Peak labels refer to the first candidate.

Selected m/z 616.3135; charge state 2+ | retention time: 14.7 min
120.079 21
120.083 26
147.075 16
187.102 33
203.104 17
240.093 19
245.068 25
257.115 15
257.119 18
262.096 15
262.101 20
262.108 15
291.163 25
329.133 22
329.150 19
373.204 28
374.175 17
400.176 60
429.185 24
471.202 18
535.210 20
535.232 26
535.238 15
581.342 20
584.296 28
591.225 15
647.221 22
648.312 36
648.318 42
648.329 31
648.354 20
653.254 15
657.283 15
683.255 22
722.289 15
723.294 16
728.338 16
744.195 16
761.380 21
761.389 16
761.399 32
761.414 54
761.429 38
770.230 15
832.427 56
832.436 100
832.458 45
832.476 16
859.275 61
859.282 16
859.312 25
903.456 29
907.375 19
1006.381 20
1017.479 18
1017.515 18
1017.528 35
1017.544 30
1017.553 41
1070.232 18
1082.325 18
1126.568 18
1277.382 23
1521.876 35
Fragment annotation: y3 +SGK at 291.163 | y5 +DE at 535.238 | y6 +L at 648.318 | y7 +I at 761.399 | y8 +A at 832.436 | y9 +A at 903.456 | y10 +N at 1017.515 | b3 +DVN at 329.150 | b4 +A at 400.176 | b6 +AI at 584.296
First choice: DVNAAILDESGK (very strong)
Modifications: none
Calculated monoisotopic mass: 1230.6092 Da
Error: +2.6 ppm
Intensity explained: 22%
Bond coverage: 7 of 11
Taxon: Homo sapiens

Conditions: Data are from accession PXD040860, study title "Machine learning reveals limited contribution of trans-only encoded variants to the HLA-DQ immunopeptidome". The biological source of the sample is Homo sapiens. No digest: the peptides were measured without adding a protease. The experiment used TripleTOF 5600 as its mass spectrometer.